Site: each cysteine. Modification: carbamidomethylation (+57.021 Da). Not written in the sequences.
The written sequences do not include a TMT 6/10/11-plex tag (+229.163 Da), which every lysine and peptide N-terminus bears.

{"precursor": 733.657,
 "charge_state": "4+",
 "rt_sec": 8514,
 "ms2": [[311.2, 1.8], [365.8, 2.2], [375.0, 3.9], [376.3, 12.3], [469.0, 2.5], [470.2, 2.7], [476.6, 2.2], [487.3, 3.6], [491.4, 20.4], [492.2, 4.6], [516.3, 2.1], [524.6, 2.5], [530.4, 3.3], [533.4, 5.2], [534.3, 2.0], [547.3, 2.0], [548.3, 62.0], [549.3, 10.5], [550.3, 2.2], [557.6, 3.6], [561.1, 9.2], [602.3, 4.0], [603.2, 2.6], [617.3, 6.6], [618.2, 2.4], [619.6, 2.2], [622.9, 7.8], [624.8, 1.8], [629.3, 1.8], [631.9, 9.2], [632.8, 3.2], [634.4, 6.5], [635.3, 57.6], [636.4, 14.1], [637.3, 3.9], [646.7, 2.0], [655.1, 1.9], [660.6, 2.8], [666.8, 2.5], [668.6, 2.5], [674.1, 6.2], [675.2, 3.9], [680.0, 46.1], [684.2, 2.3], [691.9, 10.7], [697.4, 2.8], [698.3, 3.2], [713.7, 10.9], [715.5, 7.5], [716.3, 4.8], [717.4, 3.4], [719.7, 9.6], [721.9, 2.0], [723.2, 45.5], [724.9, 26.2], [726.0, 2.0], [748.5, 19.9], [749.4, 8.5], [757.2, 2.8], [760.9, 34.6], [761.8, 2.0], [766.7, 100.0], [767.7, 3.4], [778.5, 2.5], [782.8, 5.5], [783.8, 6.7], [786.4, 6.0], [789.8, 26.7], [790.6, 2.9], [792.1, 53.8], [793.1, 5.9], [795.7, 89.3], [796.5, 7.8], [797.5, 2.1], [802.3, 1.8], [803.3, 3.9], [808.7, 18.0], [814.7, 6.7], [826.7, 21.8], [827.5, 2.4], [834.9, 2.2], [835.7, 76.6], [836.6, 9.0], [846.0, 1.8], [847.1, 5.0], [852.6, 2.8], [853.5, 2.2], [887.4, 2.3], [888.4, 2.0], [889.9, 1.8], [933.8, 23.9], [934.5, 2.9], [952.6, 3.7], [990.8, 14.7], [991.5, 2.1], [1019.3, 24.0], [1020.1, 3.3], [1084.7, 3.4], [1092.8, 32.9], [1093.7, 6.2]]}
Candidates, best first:
#1 AKYDAIFDSLSPVNGFLSGDK (0.99)
PTMs: only the fixed ones; Intensity explained: 44%; Bonds covered: 12 of 20; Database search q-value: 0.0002; Measured neutral mass: 2930.599 Da
Peak identities:
y1: 376.3
y2: 491.4
y2 13C: 492.2
y3-H2O: 530.4
y3: 548.3
y3 13C: 549.3
b6²⁺: 561.1
y10²⁺: 631.9
y4: 635.3
y4 13C: 636.4
b8²⁺: 691.9
y5: 748.5
y5 13C: 749.4
b10²⁺: 792.1
b11-H2O²⁺: 826.7
b11²⁺: 835.7
b13²⁺: 933.8
y7-H2O: 934.5
y7: 952.6
b14²⁺: 990.8
b15²⁺: 1019.3
b16²⁺: 1092.8

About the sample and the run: The sample was prepared from Homo sapiens. Protease used: trypsin. Which instrument and fragmentation? Orbitrap Fusion Lumos and CID. Fragment m/z values are accurate only to about 0.5.